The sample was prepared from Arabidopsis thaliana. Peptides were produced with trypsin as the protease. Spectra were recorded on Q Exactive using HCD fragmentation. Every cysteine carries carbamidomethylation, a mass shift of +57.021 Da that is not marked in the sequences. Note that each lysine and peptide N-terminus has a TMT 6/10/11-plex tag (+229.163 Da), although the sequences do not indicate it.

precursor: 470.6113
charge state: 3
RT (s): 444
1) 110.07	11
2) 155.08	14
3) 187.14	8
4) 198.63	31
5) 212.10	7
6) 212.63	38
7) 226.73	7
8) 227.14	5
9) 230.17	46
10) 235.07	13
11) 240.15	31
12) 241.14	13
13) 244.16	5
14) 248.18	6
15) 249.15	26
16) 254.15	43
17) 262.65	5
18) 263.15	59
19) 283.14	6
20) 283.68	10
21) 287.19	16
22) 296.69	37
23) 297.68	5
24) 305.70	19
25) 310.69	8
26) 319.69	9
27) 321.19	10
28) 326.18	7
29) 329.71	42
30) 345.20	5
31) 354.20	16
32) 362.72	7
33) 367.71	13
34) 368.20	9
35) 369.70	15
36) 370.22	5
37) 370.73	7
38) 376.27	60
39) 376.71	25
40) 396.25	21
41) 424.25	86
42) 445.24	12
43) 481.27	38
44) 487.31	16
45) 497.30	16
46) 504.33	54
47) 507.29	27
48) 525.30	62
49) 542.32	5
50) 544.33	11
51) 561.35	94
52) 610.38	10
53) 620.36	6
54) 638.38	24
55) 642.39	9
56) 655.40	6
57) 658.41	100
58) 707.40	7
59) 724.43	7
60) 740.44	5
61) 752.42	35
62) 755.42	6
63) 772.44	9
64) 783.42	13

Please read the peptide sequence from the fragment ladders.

Precursor m/z = 470.6113, charge = 3+, neutral mass = 1408.812 Da.

y ladder from the C-terminus, baseline water + proton = 19.018:
y1 376.27: +357.25 = K(+229.16)
y2 504.33: +128.06 = Q
y3 561.35: +57.02 = G
y4 658.41: +97.06 = P
y5 772.44: +114.03 = N
From the last y ion up to MH+: 637.38 = residues not identified by this step

b ladder, read from the N-terminal end, beginning with a proton (1.007):
b1 287.19: +286.18 = G with the terminal +229.16
b2 424.25: +137.06 = H
b3 525.30: +101.05 = T
b4 638.38: +113.08 = L/I
b5 752.42: +114.04 = N

Match = GHTLNPGQK, mass (calc.) = 1408.819 Da. Telling L from I takes more than these masses.

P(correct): 99%
Fragment ions: 110.07 is Imm-H; 155.08 is internal-PG; 212.10 is internal-NP; 212.63 is b2^2; 230.17 is tag ion; 244.16 is y2-NH3^2; 254.15 is b3-H2O^2; 263.15 is b3^2; 283.14 is internal-PGQ; 287.19 is b1; 310.69 is b4-H2O^2; 319.69 is b4^2; 321.19 is y4-NH3^2; 329.71 is y4^2; 367.71 is b5-H2O^2; 368.20 is b5-NH3^2; 376.27 is y1; 376.71 is b5^2; 396.25 is a2; 424.25 is b2; 445.24 is b7-NH3^2; 487.31 is y2-NH3; 497.30 is a3; 504.33 is y2; 507.29 is b3-H2O; 525.30 is b3; 544.33 is y3-NH3; 561.35 is y3; 610.38 is a4; 620.36 is b4-H2O; 638.38 is b4; 658.41 is y4; 724.43 is a5; 752.42 is b5; 755.42 is y5-NH3; 772.44 is y5